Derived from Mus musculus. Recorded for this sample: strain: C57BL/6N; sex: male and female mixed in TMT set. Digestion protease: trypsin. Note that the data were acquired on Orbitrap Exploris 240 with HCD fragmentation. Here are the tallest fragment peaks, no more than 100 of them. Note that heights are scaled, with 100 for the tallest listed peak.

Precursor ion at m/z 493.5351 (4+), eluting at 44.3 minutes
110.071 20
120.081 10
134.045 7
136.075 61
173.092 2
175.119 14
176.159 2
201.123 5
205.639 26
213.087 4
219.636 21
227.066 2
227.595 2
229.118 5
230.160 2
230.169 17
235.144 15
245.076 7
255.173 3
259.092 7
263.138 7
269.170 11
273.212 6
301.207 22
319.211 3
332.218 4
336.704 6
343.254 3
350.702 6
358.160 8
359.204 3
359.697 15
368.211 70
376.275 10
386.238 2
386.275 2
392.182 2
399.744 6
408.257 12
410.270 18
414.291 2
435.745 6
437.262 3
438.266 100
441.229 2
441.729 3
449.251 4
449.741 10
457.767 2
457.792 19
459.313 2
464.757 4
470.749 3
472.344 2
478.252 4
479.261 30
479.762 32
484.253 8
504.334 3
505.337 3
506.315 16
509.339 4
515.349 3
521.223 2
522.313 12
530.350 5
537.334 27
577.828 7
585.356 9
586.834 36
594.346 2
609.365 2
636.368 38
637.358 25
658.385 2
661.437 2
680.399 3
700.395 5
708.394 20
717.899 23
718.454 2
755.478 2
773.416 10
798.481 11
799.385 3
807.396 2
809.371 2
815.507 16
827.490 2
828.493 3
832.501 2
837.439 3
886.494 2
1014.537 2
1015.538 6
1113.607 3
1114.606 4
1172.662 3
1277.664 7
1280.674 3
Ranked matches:
1) [TMT6plex]-AHVYVEEVPWK[TMT6plex]R: 0.99
Elemental formula: C87[13C]8H145N21[15N]2O22
Monoisotopic mass: 1970.1144 Da
Error: -1.6 ppm
Intensity explained: 56%
Backbone bonds with an ion: 10 of 11
Protein match: Uricase (Uox, P25688)
Protein positions: 108-119
Observed mass: 1970.111 Da
Order taken from the database: W10-K11
Peak assignments:
| m/z | ion |
|---|---|
| 110.071 | imm. H |
| 136.075 | imm. Y |
| 175.119 | y1 |
| 201.123 | internal VE-CO |
| 219.636 | b2++ |
| 229.118 | internal VE |
| 230.169 | whole tag |
| 235.144 | internal VY-CO |
| 259.092 | internal EE |
| 263.138 | internal VY |
| 269.170 | b3++ |
| 273.212 | a1 |
| 301.207 | b1 |
| 350.702 | b4++ |
| 358.160 | internal VEE |
| 392.182 | internal YVE |
| 399.744 | y4-NH3++ |
| 408.257 | y4++ |
| 410.270 | a2 |
| 438.266 | b2 |
| 457.792 | y5++ |
| 464.757 | b6++ |
| 509.339 | a3 |
| 515.349 | y2-NH3 |
| 521.223 | internal YVEE |
| 522.313 | y6++ |
| 537.334 | b3 |
| 577.828 | y7-H2O++ |
| 586.834 | y7++ |
| 636.368 | y8++ |
| 700.395 | b4 |
| 717.899 | y9++ |
| 718.454 | y3 |
| 798.481 | y4-NH3 |
| 815.507 | y4 |
| 1172.662 | y7 |